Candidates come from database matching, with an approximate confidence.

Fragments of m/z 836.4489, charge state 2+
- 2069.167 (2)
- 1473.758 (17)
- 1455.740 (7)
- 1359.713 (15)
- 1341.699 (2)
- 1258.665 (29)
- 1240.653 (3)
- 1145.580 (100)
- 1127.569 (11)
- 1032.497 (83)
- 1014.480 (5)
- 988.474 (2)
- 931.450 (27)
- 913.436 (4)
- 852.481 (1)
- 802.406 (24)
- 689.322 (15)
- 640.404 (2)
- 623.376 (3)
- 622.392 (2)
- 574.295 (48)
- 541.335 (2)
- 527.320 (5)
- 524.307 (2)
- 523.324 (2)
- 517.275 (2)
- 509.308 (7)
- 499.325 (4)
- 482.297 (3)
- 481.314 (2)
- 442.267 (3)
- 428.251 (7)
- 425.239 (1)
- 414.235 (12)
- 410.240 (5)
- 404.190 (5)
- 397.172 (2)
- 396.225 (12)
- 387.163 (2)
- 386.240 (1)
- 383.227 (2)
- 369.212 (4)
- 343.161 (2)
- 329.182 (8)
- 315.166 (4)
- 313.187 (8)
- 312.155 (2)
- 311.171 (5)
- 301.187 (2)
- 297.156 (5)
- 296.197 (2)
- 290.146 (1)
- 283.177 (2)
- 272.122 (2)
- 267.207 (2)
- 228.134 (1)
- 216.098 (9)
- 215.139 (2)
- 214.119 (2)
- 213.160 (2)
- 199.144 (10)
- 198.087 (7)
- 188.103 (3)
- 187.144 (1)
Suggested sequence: VVNTLLTELDGLNDR
Conf.: very high
Also possible: n/a
Modifications: none
Molecular formula: C71H122N20O26
Theoretical neutral mass: 1670.8839 Da
Error: -0.4 ppm
Explained intensity: 92%
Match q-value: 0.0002
From protein: Ribosome biogenesis ATPase RIX7 (RIX7, Q07844)
Protein positions: 653-667
Organism: Saccharomyces cerevisiae
Precursor neutral mass: 1670.883 Da
Annotation:
- 2069.167 (2) = ?
- 1473.758 (17) = y13
- 1455.740 (7) = y13-H2O
- 1359.713 (15) = y12
- 1341.699 (2) = y12-H2O
- 1258.665 (29) = y11
- 1240.653 (3) = y11-H2O
- 1145.580 (100) = y10
- 1127.569 (11) = y10-H2O
- 1032.497 (83) = y9
- 1014.480 (5) = y9-H2O
- 988.474 (2) = ?
- 931.450 (27) = y8
- 913.436 (4) = y8-H2O
- 852.481 (1) = b8-H2O
- 802.406 (24) = y7
- 689.322 (15) = y6
- 640.404 (2) = b6
- 623.376 (3) = b6-NH3
- 622.392 (2) = b6-H2O
- 574.295 (48) = y5
- 541.335 (2) = ?
- 527.320 (5) = b5
- 524.307 (2) = ?
- 523.324 (2) = ?
- 517.275 (2) = y4
- 509.308 (7) = b5-H2O
- 499.325 (4) = a5
- 482.297 (3) = ?
- 481.314 (2) = ?
- 442.267 (3) = NTLL internal
- 428.251 (7) = VNTL internal
- 425.239 (1) = ?
- 414.235 (12) = b4
- 410.240 (5) = ?
- 404.190 (5) = y3
- 397.172 (2) = ?
- 396.225 (12) = b4-H2O
- 387.163 (2) = y3-NH3
- 386.240 (1) = a4
- 383.227 (2) = ?
- 369.212 (4) = ?
- 343.161 (2) = LND internal
- 329.182 (8) = NTL internal
- 315.166 (4) = VNT internal
- 313.187 (8) = b3
- 312.155 (2) = ?
- 311.171 (5) = NTL-H2O internal
- 301.187 (2) = ?
- 297.156 (5) = VNT-H2O internal
- 296.197 (2) = ?
- 290.146 (1) = y2
- 283.177 (2) = ?
- 272.122 (2) = ?
- 267.207 (2) = ?
- 228.134 (1) = LN internal
- 216.098 (9) = NT internal
- 215.139 (2) = TL internal
- 214.119 (2) = VN internal
- 213.160 (2) = ?
- 199.144 (10) = b2
- 198.087 (7) = NT-H2O internal
- 188.103 (3) = NT-CO internal
- 187.144 (1) = TL-CO internal

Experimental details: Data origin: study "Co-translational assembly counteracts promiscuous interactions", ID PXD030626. The sample originates from Saccharomyces cerevisiae. The sample: material: affinity pull-down eluate. Digestion enzyme: trypsin. The data come from Orbitrap Fusion Lumos. Note that fragments of known charge are reported as if singly charged.